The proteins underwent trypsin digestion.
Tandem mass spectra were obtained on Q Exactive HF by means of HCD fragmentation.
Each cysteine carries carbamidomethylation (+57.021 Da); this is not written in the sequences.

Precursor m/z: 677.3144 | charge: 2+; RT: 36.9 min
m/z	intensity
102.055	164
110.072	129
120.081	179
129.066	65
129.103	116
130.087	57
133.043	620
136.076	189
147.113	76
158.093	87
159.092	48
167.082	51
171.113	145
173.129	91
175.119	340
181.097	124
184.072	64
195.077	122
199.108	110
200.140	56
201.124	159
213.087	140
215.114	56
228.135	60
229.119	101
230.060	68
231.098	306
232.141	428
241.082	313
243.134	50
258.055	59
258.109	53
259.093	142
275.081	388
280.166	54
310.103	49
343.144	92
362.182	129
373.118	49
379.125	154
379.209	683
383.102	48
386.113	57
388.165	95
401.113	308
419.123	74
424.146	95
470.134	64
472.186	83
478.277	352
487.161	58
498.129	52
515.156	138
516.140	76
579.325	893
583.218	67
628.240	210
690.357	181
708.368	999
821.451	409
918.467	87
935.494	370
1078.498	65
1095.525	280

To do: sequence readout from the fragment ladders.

With m/z 677.3144 and charge 2+, the precursor has a neutral mass of 1352.614 Da.

Start at 19.018 (water plus a proton) and follow the y series from the C-terminus:
y1 175.119: +156.101 = R
y2 232.141: +57.022 = G
y3 379.209: +147.068 = F
y4 478.277: +99.068 = V
y5 579.325: +101.048 = T
y6 708.368: +129.043 = E
y7 821.451: +113.083 = L/I
y8 935.494: +114.043 = N
y9 1095.525: +160.031 = C(+57.02)
End of the y ladder to MH+: 258.10 = maybe E + E

b ladder, starting at 1.007 for a proton, read from the N-terminus:
b2 259.093: +258.086 = maybe E + E
b3 419.123: +160.030 = C(+57.02)

Reading, N- to C-terminus: {258.086}CNLETVFGR (unresolved stretches are given as masses). Each L may be isoleucine.

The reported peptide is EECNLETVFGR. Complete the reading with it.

258.086: EE, 258.085 by calculation
Whole peptide: calculated 1352.603 Da, measured 1352.614.

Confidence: 99%
Ion assignments: 175.119 y1 | 232.141 y2 | 379.209 y3 | 478.277 y4 | 579.325 y5 | 708.368 y6 | 821.451 y7 | 935.494 y8 | 1095.525 y9 | 259.093 b2 | 419.123 b3 | 158.093 y1-NH3 | 215.114 y2-NH3 | 362.182 y3-NH3 | 690.357 y6-H2O | 918.467 y8-NH3 | 1078.498 y9-NH3 | 241.082 b2-H2O | 401.113 b3-H2O | 515.156 b4-H2O | 516.140 b4-NH3 | 628.240 b5-H2O | 102.055 a1 | 231.098 a2 | 173.129 int(TV-CO) | 200.140 int(NL-CO) | 201.124 int(TV) | 228.135 int(NL) | 243.134 int(LE) | 275.081 int(CN) | 388.165 int(CNL) | 120.081 imm(F) | 133.043 imm(C(cam))